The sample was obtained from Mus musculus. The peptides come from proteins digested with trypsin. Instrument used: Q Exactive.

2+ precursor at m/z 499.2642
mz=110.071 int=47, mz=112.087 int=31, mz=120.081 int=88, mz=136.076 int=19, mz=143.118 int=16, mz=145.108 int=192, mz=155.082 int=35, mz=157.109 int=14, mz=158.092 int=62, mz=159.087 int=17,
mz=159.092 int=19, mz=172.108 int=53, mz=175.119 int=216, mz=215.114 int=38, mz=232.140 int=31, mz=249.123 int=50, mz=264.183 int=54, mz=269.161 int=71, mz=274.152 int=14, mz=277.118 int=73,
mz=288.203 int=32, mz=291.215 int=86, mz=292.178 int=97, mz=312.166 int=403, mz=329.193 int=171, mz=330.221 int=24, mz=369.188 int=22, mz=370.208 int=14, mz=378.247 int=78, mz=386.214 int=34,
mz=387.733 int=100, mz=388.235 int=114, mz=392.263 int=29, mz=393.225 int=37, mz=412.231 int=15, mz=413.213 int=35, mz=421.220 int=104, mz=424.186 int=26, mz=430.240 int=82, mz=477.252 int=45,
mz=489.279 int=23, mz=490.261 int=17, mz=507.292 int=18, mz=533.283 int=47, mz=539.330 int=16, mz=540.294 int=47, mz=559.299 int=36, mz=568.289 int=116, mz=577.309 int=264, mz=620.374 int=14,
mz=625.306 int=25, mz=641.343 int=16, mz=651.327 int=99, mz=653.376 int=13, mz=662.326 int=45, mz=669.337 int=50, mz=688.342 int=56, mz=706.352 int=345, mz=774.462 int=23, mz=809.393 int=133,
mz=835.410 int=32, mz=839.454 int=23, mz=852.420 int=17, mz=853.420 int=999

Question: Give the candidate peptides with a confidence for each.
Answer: {"[iTRAQ4plex]-FEFTPGR": 0.99}

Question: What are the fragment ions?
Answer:
112.09,R-NH3 immonium
120.08,F immonium
145.11,tag ion
155.08,internal PG
157.11,y1-H2O
158.09,y1-NH3
175.12,y1
215.11,y2-NH3
232.14,y2
249.12,internal FT
264.18,a1
277.12,internal EF
292.18,b1
312.17,y3-NH3
329.19,y3
393.23,a2
412.23,y4-H2O
413.21,y4-NH3
421.22,b2
430.24,y4
490.26,p-H2O++
540.29,a3
559.30,y5-H2O
568.29,b3
577.31,y5
641.34,a4
651.33,b4-H2O
669.34,b4
688.34,y6-H2O
706.35,y6

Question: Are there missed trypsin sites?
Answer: There are none.

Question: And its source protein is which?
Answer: Serine/threonine-protein kinase OSR1 (Oxsr1, Q6P9R2), residues 452 to 458; the same sequence is also encoded elsewhere (other genes: 2).